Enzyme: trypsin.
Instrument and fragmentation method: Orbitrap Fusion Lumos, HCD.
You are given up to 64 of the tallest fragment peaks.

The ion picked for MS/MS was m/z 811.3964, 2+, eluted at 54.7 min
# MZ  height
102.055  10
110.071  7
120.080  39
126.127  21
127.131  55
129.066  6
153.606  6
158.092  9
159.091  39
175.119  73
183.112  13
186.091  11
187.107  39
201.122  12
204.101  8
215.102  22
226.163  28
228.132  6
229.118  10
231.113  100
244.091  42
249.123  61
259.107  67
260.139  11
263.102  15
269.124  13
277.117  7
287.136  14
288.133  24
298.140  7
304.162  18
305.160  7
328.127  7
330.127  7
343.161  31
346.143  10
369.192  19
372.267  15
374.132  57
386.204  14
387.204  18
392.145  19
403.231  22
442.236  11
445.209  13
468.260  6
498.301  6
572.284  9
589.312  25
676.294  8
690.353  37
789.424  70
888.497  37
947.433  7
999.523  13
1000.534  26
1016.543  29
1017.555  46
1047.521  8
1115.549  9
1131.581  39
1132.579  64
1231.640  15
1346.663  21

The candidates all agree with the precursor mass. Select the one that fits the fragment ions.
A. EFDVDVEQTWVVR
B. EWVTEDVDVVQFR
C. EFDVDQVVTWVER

C (EFDVDQVVTWVER). Compare the matched b and y ions: 5 for A, 1 for B and 11 for C.

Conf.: 0.99
What each peak is:
a1	102.055
immonium F	120.080
y1-NH3	158.092
immonium W	159.091
y1	175.119
internal VT-H2O	183.112
internal DV-CO	187.107
internal VT	201.122
internal DV	215.102
internal QV	228.132
internal VE	229.118
internal DQ	244.091
a2	249.123
b2-H2O	259.107
internal TW-CO	260.139
internal FD	263.102
b2	277.117
y2-NH3	287.136
internal TW	288.133
y2	304.162
internal DVD	330.127
internal VDQ	343.161
internal VTW-H2O	369.192
b3-H2O	374.132
y3-NH3	386.204
internal VTW	387.204
b3	392.145
y3	403.231
y4-NH3	572.284
y4	589.312
y5	690.353
y6	789.424
y7	888.497
y8-NH3	999.523
y8	1016.543
y9	1131.581